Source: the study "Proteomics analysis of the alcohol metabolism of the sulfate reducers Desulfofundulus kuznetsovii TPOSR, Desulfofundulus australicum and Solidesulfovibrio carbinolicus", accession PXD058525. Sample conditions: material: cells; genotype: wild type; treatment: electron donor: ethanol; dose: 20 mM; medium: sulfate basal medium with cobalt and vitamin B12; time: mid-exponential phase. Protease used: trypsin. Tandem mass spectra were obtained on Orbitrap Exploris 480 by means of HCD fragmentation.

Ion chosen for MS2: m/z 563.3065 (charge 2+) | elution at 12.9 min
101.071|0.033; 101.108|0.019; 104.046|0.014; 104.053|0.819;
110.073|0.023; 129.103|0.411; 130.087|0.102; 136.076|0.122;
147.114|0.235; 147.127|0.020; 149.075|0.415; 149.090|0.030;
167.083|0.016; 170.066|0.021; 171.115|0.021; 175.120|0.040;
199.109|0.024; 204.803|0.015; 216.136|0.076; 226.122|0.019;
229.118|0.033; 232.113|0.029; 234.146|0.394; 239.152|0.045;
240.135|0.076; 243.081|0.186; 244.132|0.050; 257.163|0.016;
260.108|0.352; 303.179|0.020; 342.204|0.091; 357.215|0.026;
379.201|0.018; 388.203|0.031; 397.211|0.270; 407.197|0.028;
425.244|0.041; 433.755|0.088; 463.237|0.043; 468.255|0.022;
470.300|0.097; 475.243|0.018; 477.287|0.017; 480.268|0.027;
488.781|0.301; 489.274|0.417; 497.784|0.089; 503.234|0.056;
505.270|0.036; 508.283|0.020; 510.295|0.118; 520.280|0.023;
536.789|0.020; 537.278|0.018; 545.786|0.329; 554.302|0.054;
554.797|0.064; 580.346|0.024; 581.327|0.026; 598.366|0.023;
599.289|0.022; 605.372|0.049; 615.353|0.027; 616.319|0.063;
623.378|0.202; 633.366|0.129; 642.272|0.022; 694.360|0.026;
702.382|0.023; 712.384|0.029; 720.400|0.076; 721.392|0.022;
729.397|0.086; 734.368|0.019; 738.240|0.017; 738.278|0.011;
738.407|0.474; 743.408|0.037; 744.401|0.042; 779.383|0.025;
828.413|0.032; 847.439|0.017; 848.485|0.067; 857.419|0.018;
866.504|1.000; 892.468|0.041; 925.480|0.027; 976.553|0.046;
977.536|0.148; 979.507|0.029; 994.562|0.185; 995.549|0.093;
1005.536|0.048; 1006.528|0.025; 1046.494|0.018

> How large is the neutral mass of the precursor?
In daltons, 1124.598, from (m/z − 1.00728) × 2.

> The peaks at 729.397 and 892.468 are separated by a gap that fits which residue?
Measured gap 163.071 versus residue mass 163.063: a match to tyrosine (Y).

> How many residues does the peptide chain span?
It has 9 residues.

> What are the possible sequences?
1. MQKDLLYSK (prob. 0.99)

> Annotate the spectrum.
y7 (866.504); imm. M (104.053); y6 (738.407); y8-NH3²⁺ (489.274); y1-H2O (129.103); y2 (234.146); b2 (260.108); y8-H2O²⁺ (488.781); y3 (397.211); y1 (147.114); y5 (623.378); b2-NH3 (243.081); y8 (994.562); y8-NH3 (977.536); imm. Y (136.076); y4 (510.295); y1-NH3 (130.087); internal KDLL (470.300); internal DLL (342.204); y8²⁺ (497.784); y7²⁺ (433.755); b6 (729.397); y2-H2O (216.136); y6-H2O (720.400); y7-H2O (848.485); prec-NH3²⁺ (554.797); b5 (616.319); b4 (503.234); prec-H2O²⁺ (554.302); internal KD (244.132); y5-H2O (605.372); y8-H2O (976.553); b7 (892.468); y7-NH3²⁺ (425.244); internal DLLY (505.270); imm. Q (101.071); internal DL (229.118); b3 (388.203); a2 (232.113); internal KDL (357.215); b5-NH3 (599.289); imm. K (101.108); y3-H2O (379.201); internal QK (257.163)

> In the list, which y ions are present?
y1, y2, y3, y4, y5, y6, y7 and y8.

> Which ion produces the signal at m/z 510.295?
You are looking at y4 at m/z 510.295, which corresponds to the last 4 residues (LYSK), charge 1+.